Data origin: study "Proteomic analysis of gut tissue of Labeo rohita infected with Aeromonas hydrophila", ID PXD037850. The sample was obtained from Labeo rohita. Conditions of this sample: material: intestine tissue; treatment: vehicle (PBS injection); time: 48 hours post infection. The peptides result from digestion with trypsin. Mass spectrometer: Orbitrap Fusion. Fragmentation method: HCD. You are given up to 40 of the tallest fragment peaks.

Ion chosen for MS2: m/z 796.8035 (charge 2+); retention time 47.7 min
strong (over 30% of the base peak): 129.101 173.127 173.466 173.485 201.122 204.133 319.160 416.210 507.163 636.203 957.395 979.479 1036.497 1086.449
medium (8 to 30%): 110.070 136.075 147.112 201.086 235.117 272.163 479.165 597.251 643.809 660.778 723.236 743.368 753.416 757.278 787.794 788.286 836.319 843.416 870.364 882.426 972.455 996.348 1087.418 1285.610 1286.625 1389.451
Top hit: C[Pyro-carbamidomethyl]EPHESIC[Carbamidomethyl]YDDGK
Estimated confidence: more likely than not, 75%
Neutral mass: 1591.592 Da
Labelled peaks: 110.070 is imm H, 129.101 is y1-H2O, 136.075 is imm Y, 147.112 is y1, 173.127 is int(SI-CO), 201.122 is int(SI), 204.133 is y2, 235.117 is int(PH), 319.160 is y3, 479.165 is a4, 507.163 is b4, 597.251 is y5, 636.203 is b5, 660.778 is y11++, 723.236 is b6, 757.278 is y6, 787.794 is precursor-H2O++, 788.286 is precursor-NH3++, 836.319 is b7, 870.364 is y7, 957.395 is y8, 996.348 is b8, 1389.451 is b11